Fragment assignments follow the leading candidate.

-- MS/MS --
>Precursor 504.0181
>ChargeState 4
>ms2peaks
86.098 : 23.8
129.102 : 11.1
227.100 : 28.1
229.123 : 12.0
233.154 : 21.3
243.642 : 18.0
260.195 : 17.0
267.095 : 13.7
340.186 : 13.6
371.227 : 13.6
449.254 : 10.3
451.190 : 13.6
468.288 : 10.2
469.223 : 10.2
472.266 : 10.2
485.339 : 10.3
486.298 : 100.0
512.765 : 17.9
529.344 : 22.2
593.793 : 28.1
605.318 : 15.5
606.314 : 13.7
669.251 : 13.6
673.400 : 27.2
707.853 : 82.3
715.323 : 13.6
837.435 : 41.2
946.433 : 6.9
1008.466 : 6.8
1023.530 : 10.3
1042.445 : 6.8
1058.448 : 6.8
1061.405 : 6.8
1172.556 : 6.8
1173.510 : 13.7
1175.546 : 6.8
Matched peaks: 260.195: y2 +LK, 486.298: y4 +PE, 837.435: b7, 1023.530: b8 +W, 593.793: b9 2+ +Y, 707.853: b11 2+ +LD, 129.102: y1-H2O, 371.227: y3-H2O, 468.288: y4-H2O, 227.100: int PE, 340.186: int LPE, 86.098: imm L/I
Match: KIISEEHWYLDLPELK, probability 0.90
Molecular formula: C95H145N21O27
Calculated monoisotopic mass: 2012.0619 Da
Cleavages seen: 6 of 15
Taxon: Homo sapiens

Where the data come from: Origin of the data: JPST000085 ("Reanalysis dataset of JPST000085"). The sample was sourced from Homo sapiens. Deep single-shot proteome profiling of a human induced pluripotent stem cell line using a two-meter monolithic silica C18 capillary column without prefractionation. There are no experimental groups; runs appear to be repeated analyses of three samples. Sample details: strain: 585A1 induced pluripotent stem cell line; material: cells. Enzyme: trypsin. Data acquired on TripleTOF 5600.